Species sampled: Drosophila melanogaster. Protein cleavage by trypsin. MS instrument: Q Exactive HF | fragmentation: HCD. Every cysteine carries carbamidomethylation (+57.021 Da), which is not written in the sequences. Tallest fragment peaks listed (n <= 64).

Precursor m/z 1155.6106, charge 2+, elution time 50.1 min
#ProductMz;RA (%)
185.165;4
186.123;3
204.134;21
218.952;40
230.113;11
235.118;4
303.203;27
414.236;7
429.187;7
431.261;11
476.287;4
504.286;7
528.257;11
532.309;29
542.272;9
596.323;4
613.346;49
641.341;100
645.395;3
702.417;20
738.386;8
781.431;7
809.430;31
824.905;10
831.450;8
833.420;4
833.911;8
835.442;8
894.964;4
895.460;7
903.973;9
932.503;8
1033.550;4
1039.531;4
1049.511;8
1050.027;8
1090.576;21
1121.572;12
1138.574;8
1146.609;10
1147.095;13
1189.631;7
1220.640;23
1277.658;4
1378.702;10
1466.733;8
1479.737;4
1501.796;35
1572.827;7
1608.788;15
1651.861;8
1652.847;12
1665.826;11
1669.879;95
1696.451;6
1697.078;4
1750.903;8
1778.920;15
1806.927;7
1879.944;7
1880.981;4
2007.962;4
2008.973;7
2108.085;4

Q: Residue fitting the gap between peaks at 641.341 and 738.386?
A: Subtraction gives 97.045, which matches the residue mass of proline (P) (97.053).

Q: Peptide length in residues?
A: Residues: 23.

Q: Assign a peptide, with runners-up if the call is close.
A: LVGYAHPAPTNVGTTEGITQVGK
Reliability: 99%

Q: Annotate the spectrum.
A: 204.134 is y2 | 303.203 is y3 | 431.261 is y4 | 532.309 is y5 | 645.395 is y6 | 702.417 is y7 | 831.450 is y8 | 932.503 is y9 | 1033.550 is y10 | 1090.576 is y11 | 1189.631 is y12 | 1501.796 is y15 | 1572.827 is y16 | 1669.879 is y17 | 835.442 is y17++ | 1806.927 is y18 | 903.973 is y18++ | 1049.511 is y21++ | 504.286 is b5 | 641.341 is b6 | 738.386 is b7 | 809.430 is b8 | 1121.572 is b11 | 1220.640 is b12 | 1277.658 is b13 | 1378.702 is b14 | 1479.737 is b15 | 1608.788 is b16 | 1665.826 is b17 | 833.420 is b17++ | 1778.920 is b18 | 1879.944 is b19 | 186.123 is y2-H2O | 414.236 is y4-NH3 | 1651.861 is y17-H2O | 1652.847 is y17-NH3 | 894.964 is y18-H2O++ | 895.460 is y18-NH3++ | 824.905 is b17-NH3++ | 185.165 is a2 | 476.287 is a5 | 613.346 is a6 | 781.431 is a8 | 1750.903 is a18 | 1146.609 is precursor-H2O++ | 1147.095 is precursor-NH3++ | 230.113 is internal TQ | 235.118 is internal HP | 429.187 is internal GYAH

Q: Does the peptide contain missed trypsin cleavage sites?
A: None present.

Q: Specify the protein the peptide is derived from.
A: Elongation factor Ts, mitochondrial (mEFTs, Q9VJC7), residues 192 to 214.

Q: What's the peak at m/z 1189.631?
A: mz=1189.631; ion=y12; description=the last 12 residues (VGTTEGITQVGK), charge 1+

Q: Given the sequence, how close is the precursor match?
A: The calculated m/z equals 1155.6081; accordingly, the error equals +2.2 ppm.